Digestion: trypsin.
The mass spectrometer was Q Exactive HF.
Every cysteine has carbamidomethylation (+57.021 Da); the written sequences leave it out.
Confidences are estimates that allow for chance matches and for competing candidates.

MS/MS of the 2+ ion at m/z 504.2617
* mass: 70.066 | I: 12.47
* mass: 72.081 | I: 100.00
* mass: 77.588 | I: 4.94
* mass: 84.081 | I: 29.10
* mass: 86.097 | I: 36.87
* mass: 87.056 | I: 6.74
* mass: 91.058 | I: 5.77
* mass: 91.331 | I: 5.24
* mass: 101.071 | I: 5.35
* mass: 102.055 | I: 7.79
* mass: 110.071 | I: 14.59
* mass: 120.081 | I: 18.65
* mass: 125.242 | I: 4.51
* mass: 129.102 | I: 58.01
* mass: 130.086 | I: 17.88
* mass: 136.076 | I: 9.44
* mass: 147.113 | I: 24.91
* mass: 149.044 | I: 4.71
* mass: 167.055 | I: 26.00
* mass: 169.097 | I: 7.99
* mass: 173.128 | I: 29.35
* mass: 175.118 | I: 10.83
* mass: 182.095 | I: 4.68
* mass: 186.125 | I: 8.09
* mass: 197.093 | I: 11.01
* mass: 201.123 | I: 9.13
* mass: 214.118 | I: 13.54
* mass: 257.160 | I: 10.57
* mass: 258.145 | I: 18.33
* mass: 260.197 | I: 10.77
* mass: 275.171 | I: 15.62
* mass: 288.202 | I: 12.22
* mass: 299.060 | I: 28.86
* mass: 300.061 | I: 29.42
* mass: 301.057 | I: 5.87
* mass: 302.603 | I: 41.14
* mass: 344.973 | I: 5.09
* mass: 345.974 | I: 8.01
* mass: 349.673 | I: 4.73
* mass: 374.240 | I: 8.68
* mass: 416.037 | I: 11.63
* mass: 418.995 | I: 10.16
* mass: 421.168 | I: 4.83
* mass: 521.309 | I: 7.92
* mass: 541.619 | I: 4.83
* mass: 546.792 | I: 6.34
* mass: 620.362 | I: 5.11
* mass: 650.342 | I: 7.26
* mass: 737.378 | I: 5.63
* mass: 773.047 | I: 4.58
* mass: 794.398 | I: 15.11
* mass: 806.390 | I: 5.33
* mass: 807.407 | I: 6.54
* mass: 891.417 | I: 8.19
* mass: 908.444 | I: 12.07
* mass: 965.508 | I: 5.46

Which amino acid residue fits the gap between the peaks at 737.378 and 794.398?
Here the gap is 57.020, a match for glycine (G) with its residue mass of 57.021.

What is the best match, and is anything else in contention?
VNGSEFVQK (confidence 0.99)

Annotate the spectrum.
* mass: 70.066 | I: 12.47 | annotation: unknown
* mass: 72.081 | I: 100.00 | annotation: imm V
* mass: 77.588 | I: 4.94 | annotation: unknown
* mass: 84.081 | I: 29.10 | annotation: imm K-NH3
* mass: 86.097 | I: 36.87 | annotation: unknown
* mass: 87.056 | I: 6.74 | annotation: imm N
* mass: 91.058 | I: 5.77 | annotation: unknown
* mass: 91.331 | I: 5.24 | annotation: unknown
* mass: 101.071 | I: 5.35 | annotation: imm Q
* mass: 102.055 | I: 7.79 | annotation: imm E
* mass: 110.071 | I: 14.59 | annotation: unknown
* mass: 120.081 | I: 18.65 | annotation: imm F
* mass: 125.242 | I: 4.51 | annotation: unknown
* mass: 129.102 | I: 58.01 | annotation: y1-H2O
* mass: 130.086 | I: 17.88 | annotation: y1-NH3
* mass: 136.076 | I: 9.44 | annotation: unknown
* mass: 147.113 | I: 24.91 | annotation: y1
* mass: 149.044 | I: 4.71 | annotation: unknown
* mass: 167.055 | I: 26.00 | annotation: unknown
* mass: 169.097 | I: 7.99 | annotation: unknown
* mass: 173.128 | I: 29.35 | annotation: unknown
* mass: 175.118 | I: 10.83 | annotation: unknown
* mass: 182.095 | I: 4.68 | annotation: unknown
* mass: 186.125 | I: 8.09 | annotation: a2
* mass: 197.093 | I: 11.01 | annotation: b2-NH3
* mass: 201.123 | I: 9.13 | annotation: unknown
* mass: 214.118 | I: 13.54 | annotation: b2
* mass: 257.160 | I: 10.57 | annotation: y2-H2O
* mass: 258.145 | I: 18.33 | annotation: y2-NH3
* mass: 260.197 | I: 10.77 | annotation: unknown
* mass: 275.171 | I: 15.62 | annotation: y2
* mass: 288.202 | I: 12.22 | annotation: unknown
* mass: 299.060 | I: 28.86 | annotation: unknown
* mass: 300.061 | I: 29.42 | annotation: unknown
* mass: 301.057 | I: 5.87 | annotation: unknown
* mass: 302.603 | I: 41.14 | annotation: unknown
* mass: 344.973 | I: 5.09 | annotation: unknown
* mass: 345.974 | I: 8.01 | annotation: unknown
* mass: 349.673 | I: 4.73 | annotation: unknown
* mass: 374.240 | I: 8.68 | annotation: y3
* mass: 416.037 | I: 11.63 | annotation: unknown
* mass: 418.995 | I: 10.16 | annotation: unknown
* mass: 421.168 | I: 4.83 | annotation: int GSEF
* mass: 521.309 | I: 7.92 | annotation: y4
* mass: 541.619 | I: 4.83 | annotation: unknown
* mass: 546.792 | I: 6.34 | annotation: unknown
* mass: 620.362 | I: 5.11 | annotation: unknown
* mass: 650.342 | I: 7.26 | annotation: y5
* mass: 737.378 | I: 5.63 | annotation: y6
* mass: 773.047 | I: 4.58 | annotation: unknown
* mass: 794.398 | I: 15.11 | annotation: y7
* mass: 806.390 | I: 5.33 | annotation: unknown
* mass: 807.407 | I: 6.54 | annotation: unknown
* mass: 891.417 | I: 8.19 | annotation: y8-NH3
* mass: 908.444 | I: 12.07 | annotation: y8
* mass: 965.508 | I: 5.46 | annotation: unknown

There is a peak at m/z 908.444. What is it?
Assignment for m/z 908.444: y8, i.e. the last 8 residues (NGSEFVQK), charge 1+.